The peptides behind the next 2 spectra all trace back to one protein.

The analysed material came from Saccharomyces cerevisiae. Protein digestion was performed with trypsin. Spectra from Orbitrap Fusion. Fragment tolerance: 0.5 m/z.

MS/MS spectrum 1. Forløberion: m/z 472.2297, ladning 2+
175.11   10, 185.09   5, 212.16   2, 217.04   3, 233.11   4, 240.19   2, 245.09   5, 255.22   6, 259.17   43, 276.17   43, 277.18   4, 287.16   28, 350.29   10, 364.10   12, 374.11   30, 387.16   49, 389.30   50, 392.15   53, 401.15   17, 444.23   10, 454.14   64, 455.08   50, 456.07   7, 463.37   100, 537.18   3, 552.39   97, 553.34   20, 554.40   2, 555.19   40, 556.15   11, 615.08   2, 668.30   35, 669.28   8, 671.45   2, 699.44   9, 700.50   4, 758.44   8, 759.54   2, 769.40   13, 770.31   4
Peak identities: 463.37 = p-H2O 2+, 552.39 = y4, 392.15 = b3, 389.30 = y3, 259.17 = y2-NH3, 276.17 = y2, 555.19 = b4, 668.30 = b5, 374.11 = b3-H2O, 553.34 = y4 13C, 401.15 = y6 2+, 769.40 = b6, 364.10 = a3, 556.15 = b4 13C, 350.29 = y5 2+, 175.11 = y1, 699.44 = y5, 669.28 = b5 13C, 245.09 = b2, 770.31 = b6 13C, 700.50 = y5 13C, 537.18 = b4-H2O, 217.04 = a2
First choice: [+27.9949]-DTFYITR
Assignment confidence: 85%
Close rivals: DT[+27.9949]FYITR (confidence 5%)
The peaks do not settle the modification site.

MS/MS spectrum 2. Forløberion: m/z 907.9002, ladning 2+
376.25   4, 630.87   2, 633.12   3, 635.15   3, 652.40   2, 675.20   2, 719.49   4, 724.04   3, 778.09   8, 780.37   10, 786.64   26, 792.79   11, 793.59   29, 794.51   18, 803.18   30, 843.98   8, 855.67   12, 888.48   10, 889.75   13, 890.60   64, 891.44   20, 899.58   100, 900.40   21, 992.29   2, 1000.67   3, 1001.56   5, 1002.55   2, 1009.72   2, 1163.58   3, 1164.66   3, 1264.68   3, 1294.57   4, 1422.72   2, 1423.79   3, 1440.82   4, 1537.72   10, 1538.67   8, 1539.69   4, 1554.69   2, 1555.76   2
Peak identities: 786.64 = y13 2+, 1537.72 = b13-NH3, 843.98 = y14 2+, 1538.67 = b13-NH3 13C, 376.25 = y3, 719.49 = y6, 1294.57 = b11-NH3, 1163.58 = y9, 633.12 = y10 2+, 1000.67 = y8, 1164.66 = y9 13C, 1264.68 = y10, 635.15 = b6-NH3, 992.29 = b8-NH3, 1422.72 = b12-NH3, 652.40 = b6
First choice: QDGSYTYH[+57.0215]STNKDNK
Assignment confidence: 85%

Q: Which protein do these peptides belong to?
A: Actin-like protein ARP9 (ARP9, Q05123).

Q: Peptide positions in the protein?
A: QDGSYTYHSTNKDNK (47-61), DTFYITR (445-451).

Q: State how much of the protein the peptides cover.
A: Residue count: 22 covered of 467 total (5%).